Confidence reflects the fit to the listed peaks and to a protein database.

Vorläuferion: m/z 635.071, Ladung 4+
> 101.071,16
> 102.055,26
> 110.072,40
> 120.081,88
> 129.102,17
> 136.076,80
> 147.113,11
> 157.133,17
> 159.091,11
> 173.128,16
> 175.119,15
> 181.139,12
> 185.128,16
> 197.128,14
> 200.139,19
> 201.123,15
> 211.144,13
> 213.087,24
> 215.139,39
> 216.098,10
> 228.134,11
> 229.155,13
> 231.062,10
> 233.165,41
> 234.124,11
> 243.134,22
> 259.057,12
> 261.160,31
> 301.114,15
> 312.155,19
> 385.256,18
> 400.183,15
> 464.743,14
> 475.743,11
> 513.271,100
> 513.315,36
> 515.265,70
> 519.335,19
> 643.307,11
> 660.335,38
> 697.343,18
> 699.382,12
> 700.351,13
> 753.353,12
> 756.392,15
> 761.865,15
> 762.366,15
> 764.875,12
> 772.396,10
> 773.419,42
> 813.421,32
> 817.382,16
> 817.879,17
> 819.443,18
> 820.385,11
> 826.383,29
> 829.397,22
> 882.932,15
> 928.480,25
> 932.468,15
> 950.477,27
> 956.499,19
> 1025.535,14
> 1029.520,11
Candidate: IFVGENILEESENLHNADQPLR - secure, 99%
Modifications: none
Molecular formula: C110H173N31O38
Observed mass: 2536.255 Da
Assignments: 120.08 imm(F); 773.42 b7; 233.17 a2; 110.07 imm(H); 215.14 LE-CO internal; 660.34 b6; 513.32 y4; 813.42 y7; 261.16 b2; 826.38 y14++; 950.48 y8; 102.06 imm(E); 243.13 LE internal; 200.14 NI-CO internal; 697.34 y12++; 385.26 y3; 817.88 y14-NH3++; 817.38 y14-H2O++; 101.07 imm(Q); 882.93 y15++; 932.47 y8-H2O; 756.39 b7-NH3; 762.37 y13++ 13C; 175.12 y1; 301.11 GEN internal; 761.87 y13++; 400.18 VGEN internal; 211.14 PL internal; 753.35 y13-NH3++; 699.38 y6; 475.74 y8++; 643.31 b6-NH3; 228.13 NI internal

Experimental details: The sample was sourced from Homo sapiens. Sample conditions: strain: SH-SY5Y; material: cells; genotype: tetracycline-inducible TrkA expression, induced; treatment: NGF, unstimulated control (SILAC mix); method: Q Exactive, triple SILAC labelling; extract: whole proteome, fractionated; silac time points: 0, 24, 48 h; fraction: F3. Fragmentation method: HCD.